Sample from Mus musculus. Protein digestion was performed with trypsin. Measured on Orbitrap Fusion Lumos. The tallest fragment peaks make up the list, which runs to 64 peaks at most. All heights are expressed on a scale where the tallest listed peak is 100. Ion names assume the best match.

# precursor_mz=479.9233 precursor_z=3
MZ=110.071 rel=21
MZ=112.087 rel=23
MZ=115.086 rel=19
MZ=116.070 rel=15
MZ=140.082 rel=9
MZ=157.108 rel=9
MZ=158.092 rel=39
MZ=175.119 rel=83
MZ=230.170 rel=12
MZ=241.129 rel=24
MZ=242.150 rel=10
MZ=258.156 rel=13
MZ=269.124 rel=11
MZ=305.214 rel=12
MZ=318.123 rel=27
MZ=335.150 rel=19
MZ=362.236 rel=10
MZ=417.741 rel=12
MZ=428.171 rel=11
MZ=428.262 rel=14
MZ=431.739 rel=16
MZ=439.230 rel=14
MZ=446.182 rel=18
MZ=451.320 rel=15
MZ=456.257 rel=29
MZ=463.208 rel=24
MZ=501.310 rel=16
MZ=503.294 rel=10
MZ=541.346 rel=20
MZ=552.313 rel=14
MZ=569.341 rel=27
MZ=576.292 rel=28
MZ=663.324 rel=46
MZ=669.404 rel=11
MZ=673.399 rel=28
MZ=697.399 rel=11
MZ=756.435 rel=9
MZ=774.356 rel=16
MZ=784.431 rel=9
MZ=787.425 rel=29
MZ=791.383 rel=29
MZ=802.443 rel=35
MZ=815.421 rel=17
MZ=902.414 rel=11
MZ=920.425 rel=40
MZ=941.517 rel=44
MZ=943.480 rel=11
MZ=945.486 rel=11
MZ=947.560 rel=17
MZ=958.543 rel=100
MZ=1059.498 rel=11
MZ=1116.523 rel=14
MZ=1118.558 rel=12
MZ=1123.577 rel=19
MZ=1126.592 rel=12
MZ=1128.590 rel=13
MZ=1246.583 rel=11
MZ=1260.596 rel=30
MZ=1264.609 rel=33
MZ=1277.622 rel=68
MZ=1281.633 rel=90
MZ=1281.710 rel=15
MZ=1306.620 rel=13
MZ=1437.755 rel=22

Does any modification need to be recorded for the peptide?
Yes, it is modified: a TMTpro tag on the N-terminus and carbamidomethylation on C8.

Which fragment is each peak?
y1 +R 175.119 | y2 +C[+57.0215] 335.150 | y3 +Q 463.208 | y4 +L 576.292 | y5 +S 663.324 | y6 +Q 791.383 | y7 +E 920.425 | b1 +[+304.2071]-G 362.236 | b5++ 431.739 | b7++ +LQ 552.313 | y1-H2O 157.108 | y1-NH3 158.092 | y2-NH3 318.123 | y3-NH3 446.182 | y6-NH3 774.356 | y7-H2O 902.414 | y8-NH3 1059.498 | b2-NH3 501.310 | precursor 1437.755 | imm(R-NH3) 112.087 | whole tag 305.214

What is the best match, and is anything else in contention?
[+304.2071]-GREQSLQC[+57.0215]R
P(correct): 99%